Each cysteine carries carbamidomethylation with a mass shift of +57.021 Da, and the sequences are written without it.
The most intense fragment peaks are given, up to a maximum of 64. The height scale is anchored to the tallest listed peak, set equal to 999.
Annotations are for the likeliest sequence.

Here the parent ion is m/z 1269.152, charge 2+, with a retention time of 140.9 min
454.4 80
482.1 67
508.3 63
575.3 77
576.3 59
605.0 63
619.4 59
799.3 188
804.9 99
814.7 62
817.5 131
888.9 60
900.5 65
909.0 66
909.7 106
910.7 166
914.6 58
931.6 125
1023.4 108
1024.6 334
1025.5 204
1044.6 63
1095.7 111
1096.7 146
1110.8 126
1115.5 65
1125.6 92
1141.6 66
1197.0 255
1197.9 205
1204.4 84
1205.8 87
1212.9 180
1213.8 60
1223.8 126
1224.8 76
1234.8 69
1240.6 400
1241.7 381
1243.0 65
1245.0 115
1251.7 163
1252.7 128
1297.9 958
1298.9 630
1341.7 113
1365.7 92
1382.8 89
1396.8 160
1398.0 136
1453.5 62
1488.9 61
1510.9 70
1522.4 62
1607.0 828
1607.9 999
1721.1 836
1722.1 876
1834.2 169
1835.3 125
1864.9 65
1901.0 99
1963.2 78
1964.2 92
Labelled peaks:
m/z 454.4: y4
m/z 909.7: y9
m/z 1024.6: y10
m/z 1095.7: y11
m/z 1197.0: y12
m/z 1297.9: y13
m/z 1396.8: y14
m/z 1607.0: y16
m/z 1721.1: y17
m/z 1834.2: y18
m/z 1963.2: y19
m/z 575.3: b5
m/z 817.5: b7
m/z 931.6: b8
m/z 1141.6: b10
m/z 1240.6: b11
m/z 1341.7: b12
m/z 799.3: b7-18
m/z 914.6: b8-17
m/z 1223.8: b11-17
m/z 1212.9: a11
m/z 1025.5: y10 13C
m/z 1197.9: y12 13C
m/z 1224.8: b11-17 13C
m/z 1241.7: b11 13C
m/z 1298.9: y13 13C
m/z 1398.0: y14 13C
m/z 1607.9: y16 13C
m/z 1722.1: y17 13C
m/z 1835.3: y18 13C
m/z 1964.2: y19 13C
Best match: DCSIVEINPLVTTADGDVLALDAK[Label:13C(6)15N(2)] (prob. 90%)
Mods: a heavy SILAC label on K24 | Calculated mass: 2536.2822 Da | Matched intensity: 76% | Backbone bonds with an ion: 11 of 23 | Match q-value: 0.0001 | Protein match: Succinate--CoA ligase [ADP-forming] subunit beta (sucC, A6QGE5) | Taxon: Staphylococcus aureus | Neutral mass: 2536.289 Da

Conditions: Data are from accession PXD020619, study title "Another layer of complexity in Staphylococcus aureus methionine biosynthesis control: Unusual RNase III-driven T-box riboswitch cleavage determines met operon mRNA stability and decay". Organism of origin: Staphylococcus aureus subsp. aureus str. Newman. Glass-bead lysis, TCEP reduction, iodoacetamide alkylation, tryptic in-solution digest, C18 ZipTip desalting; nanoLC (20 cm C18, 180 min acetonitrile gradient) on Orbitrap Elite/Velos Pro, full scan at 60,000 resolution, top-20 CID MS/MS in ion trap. For digestion, trypsin was used. Precursors were fragmented using CID. Fragment m/z values are accurate only to about 0.5.